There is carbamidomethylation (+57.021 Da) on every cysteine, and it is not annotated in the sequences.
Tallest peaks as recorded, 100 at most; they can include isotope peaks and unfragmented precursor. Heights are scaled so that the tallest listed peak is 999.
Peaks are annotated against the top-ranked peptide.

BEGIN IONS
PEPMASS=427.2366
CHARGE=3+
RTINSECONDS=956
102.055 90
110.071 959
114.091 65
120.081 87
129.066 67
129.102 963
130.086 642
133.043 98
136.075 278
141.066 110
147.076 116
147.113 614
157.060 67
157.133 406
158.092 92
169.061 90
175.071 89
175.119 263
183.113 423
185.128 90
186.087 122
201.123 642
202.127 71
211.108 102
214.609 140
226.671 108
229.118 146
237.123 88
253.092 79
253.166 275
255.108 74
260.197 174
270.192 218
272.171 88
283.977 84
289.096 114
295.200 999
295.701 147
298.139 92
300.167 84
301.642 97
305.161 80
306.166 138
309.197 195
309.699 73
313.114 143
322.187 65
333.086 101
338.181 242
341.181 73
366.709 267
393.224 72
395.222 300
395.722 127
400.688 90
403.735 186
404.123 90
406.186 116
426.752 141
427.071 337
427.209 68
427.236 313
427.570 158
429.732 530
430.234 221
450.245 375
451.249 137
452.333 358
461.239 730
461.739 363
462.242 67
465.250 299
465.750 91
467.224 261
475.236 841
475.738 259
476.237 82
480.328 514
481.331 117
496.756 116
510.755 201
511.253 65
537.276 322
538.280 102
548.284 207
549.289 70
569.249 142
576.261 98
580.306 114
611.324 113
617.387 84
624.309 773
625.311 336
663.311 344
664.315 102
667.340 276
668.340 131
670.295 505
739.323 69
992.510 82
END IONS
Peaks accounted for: 129.102 is y1-H2O; 110.071 is immonium H; 475.236 is b8^2; 130.086 is y1-NH3; 147.113 is y1; 480.328 is b4; 452.333 is a4; 663.311 is y6; 427.236 is prec^3; 395.222 is b7^2; 253.166 is b2-NH3; 366.709 is b6^2; 175.119 is b3-H2O^2; 475.738 is b8^2 iso1; 270.192 is b2; 548.284 is y5; 510.755 is b9^2; 309.197 is b5^2; 260.197 is y2; 427.570 is prec^3 iso1; 395.722 is b7^2 iso1; 481.331 is b4 iso1; 496.756 is y9-H2O^2; 289.096 is int. GCA; 664.315 is y6 iso1; 333.086 is int. DGC; 133.043 is immonium C(cam); 404.123 is int. DGCA; 400.688 is y7^2; 617.387 is b5; 476.237 is b8^2 iso2; 309.699 is b5^2 iso1; 549.289 is y5 iso1; 511.253 is b9^2 iso1
Top hit: IRPLHDGCALK
Estimated confidence: confident
Other contenders: -
Modifications: only the fixed ones; Molecular formula: C55H94N18O15S; Calculated monoisotopic mass: 1278.6867 Da; Mass error: +1.0 ppm; Bonds covered: 8 of 10; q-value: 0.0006; Measured neutral mass: 1278.688 Da; Cleavage: one end was not made by the enzyme

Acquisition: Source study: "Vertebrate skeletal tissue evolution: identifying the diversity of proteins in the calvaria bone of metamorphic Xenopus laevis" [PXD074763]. Organism(s): Xenopus laevis. The study characterises the protein composition of calvaria (frontoparietal) bone from metamorphic Xenopus laevis tadpoles, to compare variation between sister proteins produced by gene duplication. Bone matrix proteins were extracted sequentially with guanidine (E1) and then EDTA (E2) and analysed by shotgun proteomics. Sample details: material: calvaria bone (frontoparietal); time: stage NF60 (metamorphic tadpole). Digestion: trypsin. Measured on Q Exactive HF-X (HCD).